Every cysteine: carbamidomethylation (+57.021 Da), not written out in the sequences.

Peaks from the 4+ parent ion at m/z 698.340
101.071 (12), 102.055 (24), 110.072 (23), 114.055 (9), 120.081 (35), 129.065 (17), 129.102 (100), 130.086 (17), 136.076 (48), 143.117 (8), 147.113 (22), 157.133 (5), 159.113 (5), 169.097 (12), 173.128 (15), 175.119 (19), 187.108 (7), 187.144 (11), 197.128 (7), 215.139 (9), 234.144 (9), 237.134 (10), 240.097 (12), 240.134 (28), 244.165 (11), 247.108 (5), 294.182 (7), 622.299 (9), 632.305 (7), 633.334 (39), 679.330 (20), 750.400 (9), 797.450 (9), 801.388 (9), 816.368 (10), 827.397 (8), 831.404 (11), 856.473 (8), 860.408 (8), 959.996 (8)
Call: (+43.01)-AEQSDEAVKYYTLEEIQKHNHSK
Confidence: 0.60
Close rivals: none
Interpreted peaks: Imm-Q = 101.071, Imm-E = 102.055, Imm-H = 110.072, y(1)-H2O = 129.102, y(1)-NH3 = 130.086, Imm-Y = 136.076, y(1) = 147.113, y(2) = 234.144, y(5) = 622.299, y(6) = 750.400

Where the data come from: Source organism: Homo sapiens. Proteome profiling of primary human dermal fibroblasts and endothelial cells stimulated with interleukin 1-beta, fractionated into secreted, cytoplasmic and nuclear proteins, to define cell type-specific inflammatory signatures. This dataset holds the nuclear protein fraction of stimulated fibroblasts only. Experimental condition: material: fibroblast cells; treatment: interleukin 1-beta; extract: nuclear protein fraction; method: data-dependent LC-MS/MS, Q Exactive, label-free. Enzyme: trypsin. Acquired with HCD fragmentation.